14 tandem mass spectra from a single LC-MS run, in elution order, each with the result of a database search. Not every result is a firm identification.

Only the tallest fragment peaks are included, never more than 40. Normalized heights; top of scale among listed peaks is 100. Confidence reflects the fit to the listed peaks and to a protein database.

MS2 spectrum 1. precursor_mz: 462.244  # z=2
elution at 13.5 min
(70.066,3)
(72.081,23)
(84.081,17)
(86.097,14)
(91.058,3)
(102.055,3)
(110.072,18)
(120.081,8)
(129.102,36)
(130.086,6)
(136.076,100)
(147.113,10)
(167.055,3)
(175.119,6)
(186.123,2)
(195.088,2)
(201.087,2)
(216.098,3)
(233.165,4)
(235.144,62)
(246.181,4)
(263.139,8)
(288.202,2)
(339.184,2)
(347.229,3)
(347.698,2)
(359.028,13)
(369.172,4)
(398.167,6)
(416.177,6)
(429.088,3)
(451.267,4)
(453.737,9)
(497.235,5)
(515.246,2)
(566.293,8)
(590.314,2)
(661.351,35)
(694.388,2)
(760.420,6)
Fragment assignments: 72.08 is imm(V) | 84.08 is imm(K-NH3) | 102.06 is imm(E) | 129.10 is y1-H2O+ | 130.09 is y1-NH3+ | 136.08 is imm(Y) | 147.11 is y1+ | 201.09 is int(AE) | 216.10 is int(NT) | 235.14 is a2+ | 246.18 is y2+ | 263.14 is b2+ | 347.23 is y3+ | 416.18 is int(AENT) | 590.31 is y5+ | 661.35 is y6+ | 760.42 is y7+
What it could be:
#1 YVAENTVK: 0.90
Backbone bonds with an ion: 6 of 7; Organism: Thermoclostridium stercorarium

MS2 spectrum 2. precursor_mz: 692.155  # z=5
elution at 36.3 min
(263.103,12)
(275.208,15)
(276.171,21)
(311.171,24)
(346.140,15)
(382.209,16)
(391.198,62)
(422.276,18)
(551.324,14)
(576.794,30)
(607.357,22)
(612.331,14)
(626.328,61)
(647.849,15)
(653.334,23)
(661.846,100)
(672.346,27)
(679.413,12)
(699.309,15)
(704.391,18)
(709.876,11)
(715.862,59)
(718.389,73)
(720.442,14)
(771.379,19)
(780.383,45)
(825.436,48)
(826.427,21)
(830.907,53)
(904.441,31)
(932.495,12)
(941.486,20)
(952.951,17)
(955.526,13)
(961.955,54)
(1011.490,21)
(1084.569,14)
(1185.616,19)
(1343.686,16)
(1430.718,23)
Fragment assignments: no assignments
What it could be: no peptide assigned

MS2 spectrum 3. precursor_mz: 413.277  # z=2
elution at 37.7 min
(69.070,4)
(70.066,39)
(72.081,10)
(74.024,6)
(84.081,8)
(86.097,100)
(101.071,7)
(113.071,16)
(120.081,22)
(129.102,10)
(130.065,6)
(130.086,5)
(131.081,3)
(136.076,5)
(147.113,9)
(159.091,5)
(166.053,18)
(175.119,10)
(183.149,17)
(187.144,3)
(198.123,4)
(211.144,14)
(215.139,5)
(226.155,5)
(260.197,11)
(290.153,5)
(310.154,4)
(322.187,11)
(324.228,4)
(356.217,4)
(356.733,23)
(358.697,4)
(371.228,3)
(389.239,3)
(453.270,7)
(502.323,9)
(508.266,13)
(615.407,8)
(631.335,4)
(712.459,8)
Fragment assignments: 70.07 is imm(P) | 84.08 is imm(K-NH3) | 86.10 is imm(L/I) | 129.10 is y1-H2O+ | 130.09 is y1-NH3+ | 147.11 is y1+ | 183.15 is a2+ | 211.14 is b2+ | 260.20 is y2+ | 324.23 is b3+ | 356.22 is int(LIE) | 356.73 is y6++ | 371.23 is y3-H2O+ | 389.24 is y3+ | 453.27 is int(PLIE) | 502.32 is y4+ | 615.41 is y5+ | 712.46 is y6+
What it could be:
#1 IPLIELK: 0.30
#2 IPILEIK: 0.30
#3 LPILEIK: 0.30

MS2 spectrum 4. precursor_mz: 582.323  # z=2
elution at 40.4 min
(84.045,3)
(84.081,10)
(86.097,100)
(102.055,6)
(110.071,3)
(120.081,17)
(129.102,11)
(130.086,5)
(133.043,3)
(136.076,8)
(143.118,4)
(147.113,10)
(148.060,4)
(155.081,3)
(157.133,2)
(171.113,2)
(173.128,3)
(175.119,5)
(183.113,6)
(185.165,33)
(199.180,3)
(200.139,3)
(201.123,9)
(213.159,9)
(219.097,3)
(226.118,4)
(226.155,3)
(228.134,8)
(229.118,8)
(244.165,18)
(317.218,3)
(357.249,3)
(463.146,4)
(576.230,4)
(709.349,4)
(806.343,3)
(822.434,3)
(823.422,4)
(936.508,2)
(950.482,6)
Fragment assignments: 84.05 is imm(E-H2O) | 84.08 is imm(K-NH3) | 86.10 is imm(L/I) | 102.06 is imm(E) | 120.08 is imm(F) | 129.10 is y1-H2O+ | 130.09 is y1-NH3+ | 147.11 is y1+ | 200.14 is a2+ | 201.12 is y2-NH3+ | 228.13 is b2+ | 229.12 is int(ID) | 823.42 is y7+ | 936.51 is y8+
What it could be:
#1 INITIDEFAK: 0.55

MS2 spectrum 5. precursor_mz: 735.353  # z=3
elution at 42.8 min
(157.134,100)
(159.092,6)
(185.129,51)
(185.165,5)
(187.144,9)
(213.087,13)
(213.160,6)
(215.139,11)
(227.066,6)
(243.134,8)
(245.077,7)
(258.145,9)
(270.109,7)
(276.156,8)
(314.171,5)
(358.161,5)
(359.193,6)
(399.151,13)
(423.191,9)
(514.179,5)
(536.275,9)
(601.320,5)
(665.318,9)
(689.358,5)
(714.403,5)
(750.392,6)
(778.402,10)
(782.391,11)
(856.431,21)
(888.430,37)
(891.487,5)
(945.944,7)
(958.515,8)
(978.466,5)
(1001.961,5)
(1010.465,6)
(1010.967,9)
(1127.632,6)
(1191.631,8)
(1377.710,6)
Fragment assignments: no assignments
What it could be: not identified

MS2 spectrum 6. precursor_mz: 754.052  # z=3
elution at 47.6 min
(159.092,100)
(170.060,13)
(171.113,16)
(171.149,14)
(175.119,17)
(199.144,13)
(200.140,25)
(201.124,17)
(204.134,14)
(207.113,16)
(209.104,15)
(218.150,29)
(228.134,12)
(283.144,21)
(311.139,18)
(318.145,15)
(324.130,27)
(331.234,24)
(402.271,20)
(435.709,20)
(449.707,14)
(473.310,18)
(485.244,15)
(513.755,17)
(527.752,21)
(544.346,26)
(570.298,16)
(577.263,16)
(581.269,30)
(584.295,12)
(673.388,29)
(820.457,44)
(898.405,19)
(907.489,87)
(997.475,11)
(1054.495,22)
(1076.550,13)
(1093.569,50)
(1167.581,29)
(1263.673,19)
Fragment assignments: no assignments
What it could be: unidentified

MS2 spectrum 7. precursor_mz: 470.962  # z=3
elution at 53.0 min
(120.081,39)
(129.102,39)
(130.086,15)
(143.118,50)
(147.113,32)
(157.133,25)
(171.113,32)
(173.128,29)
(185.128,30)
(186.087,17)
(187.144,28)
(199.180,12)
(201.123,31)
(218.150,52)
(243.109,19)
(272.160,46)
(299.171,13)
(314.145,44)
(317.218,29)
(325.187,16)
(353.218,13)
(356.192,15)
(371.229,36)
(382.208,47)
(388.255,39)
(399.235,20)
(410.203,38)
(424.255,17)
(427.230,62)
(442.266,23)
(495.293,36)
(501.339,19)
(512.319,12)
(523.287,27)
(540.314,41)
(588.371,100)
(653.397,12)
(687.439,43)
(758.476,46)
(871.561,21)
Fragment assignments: no assignments
What it could be: unidentified

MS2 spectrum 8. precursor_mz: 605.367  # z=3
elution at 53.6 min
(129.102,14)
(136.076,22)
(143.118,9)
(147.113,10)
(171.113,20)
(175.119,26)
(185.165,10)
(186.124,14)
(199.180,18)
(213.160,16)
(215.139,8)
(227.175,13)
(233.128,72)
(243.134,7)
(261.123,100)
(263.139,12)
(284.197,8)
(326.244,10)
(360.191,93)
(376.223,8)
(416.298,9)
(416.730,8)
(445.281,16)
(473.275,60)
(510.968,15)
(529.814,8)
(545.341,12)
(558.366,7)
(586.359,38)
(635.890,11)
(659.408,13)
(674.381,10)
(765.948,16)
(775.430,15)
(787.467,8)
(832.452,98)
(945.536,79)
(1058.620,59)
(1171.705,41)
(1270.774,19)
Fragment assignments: no assignments
What it could be: no reliable match

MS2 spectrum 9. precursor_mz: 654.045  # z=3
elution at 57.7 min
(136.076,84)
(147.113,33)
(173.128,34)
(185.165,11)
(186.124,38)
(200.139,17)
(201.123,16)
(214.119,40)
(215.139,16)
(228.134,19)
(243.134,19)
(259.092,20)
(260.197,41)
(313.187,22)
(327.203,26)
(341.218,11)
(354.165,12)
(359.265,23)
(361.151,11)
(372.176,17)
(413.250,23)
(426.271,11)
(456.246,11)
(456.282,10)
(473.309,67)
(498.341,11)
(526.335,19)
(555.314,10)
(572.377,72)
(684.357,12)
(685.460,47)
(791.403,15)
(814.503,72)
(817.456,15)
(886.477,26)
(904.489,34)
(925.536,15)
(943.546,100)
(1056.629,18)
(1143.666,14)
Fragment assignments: no assignments
What it could be: none found

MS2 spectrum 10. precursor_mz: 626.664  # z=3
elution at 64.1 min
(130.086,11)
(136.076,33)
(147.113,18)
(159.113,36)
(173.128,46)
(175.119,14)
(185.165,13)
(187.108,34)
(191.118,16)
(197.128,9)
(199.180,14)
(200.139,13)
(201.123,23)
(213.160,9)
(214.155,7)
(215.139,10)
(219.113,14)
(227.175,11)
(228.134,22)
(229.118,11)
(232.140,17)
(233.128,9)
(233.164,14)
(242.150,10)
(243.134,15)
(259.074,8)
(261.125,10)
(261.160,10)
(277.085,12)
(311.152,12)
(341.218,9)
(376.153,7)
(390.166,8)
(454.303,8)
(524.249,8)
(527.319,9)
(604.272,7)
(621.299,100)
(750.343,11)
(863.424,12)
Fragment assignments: no assignments
What it could be: unknown

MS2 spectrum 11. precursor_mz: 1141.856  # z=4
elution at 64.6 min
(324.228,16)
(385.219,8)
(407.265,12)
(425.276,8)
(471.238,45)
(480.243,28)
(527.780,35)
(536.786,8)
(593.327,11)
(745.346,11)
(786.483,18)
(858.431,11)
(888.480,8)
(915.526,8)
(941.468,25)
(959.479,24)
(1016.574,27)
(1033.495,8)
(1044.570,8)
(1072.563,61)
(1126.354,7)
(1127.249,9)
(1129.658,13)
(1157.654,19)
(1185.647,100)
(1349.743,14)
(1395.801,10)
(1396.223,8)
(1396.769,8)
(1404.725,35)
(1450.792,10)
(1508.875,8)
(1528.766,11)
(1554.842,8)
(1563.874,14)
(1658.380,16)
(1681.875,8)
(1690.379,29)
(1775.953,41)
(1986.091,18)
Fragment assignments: no assignments
What it could be: no confident match

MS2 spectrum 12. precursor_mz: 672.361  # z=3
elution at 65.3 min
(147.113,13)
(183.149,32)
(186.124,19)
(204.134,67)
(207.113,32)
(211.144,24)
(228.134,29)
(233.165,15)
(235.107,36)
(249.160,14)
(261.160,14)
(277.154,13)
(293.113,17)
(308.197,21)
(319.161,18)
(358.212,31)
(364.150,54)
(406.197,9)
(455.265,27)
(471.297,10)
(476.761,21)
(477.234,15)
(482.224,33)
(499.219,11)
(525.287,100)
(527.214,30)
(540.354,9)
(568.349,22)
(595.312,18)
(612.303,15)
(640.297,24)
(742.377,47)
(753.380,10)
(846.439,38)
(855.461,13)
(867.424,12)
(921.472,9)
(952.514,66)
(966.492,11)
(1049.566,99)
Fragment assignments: no assignments
What it could be: no reliable match

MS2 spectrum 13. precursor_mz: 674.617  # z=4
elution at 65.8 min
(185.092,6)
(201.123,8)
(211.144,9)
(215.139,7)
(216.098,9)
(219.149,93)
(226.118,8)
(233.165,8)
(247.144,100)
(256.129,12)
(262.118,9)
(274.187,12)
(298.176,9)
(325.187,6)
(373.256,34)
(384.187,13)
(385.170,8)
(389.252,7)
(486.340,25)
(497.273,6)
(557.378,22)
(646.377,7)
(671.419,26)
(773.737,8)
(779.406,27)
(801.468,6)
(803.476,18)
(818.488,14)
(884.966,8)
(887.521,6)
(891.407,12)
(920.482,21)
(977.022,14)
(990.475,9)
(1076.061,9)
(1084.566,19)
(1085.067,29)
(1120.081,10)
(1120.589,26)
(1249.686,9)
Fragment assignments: 201.12 is int(IS) | 211.14 is int(IP) | 216.10 is int(SQ) | 219.15 is a2+ | 247.14 is b2+ | 256.13 is int(PAS) | 384.19 is int(PASQ) | 389.25 is y3+ | 497.27 is int(PASQI) | 779.41 is y20+++ | 920.48 is y15++ | 977.02 is y16++ | 1076.06 is y18-NH3++ | 1084.57 is y18++ | 1085.07 is y18++ isotope | 1120.08 is y19++ | 1120.59 is y19++ isotope
What it could be:
#1 VFIPASQISDQYVKDLNQFLNKK: 0.90
Backbone bonds with an ion: 7 of 22; Organism: Thermoclostridium stercorarium

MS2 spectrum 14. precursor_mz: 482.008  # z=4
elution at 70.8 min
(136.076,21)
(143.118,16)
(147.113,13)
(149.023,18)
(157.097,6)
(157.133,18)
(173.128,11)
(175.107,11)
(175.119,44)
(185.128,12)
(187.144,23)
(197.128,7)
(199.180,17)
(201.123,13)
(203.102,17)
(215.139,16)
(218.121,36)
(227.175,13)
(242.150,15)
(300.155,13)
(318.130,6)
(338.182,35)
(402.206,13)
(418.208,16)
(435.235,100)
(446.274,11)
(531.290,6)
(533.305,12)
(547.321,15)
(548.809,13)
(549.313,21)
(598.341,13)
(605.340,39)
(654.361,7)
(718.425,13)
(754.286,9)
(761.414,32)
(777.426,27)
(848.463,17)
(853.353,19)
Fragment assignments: no assignments
What it could be: unassigned

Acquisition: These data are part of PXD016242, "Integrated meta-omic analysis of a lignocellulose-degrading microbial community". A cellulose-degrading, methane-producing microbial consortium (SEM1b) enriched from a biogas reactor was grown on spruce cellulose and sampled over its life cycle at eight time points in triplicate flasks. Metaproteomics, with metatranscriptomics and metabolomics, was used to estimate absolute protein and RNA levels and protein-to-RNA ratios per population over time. Sample details: organism: SEM1b microbial consortium (Ruminiclostridium thermocellum, Coprothermobacter proteolyticus, Methanothermobacter thermautotrophicus and others); material: cells from culture; medium: spruce cellulose medium; time: 23 h. The digesting enzyme was trypsin. Note that the data were acquired on Q Exactive with HCD fragmentation.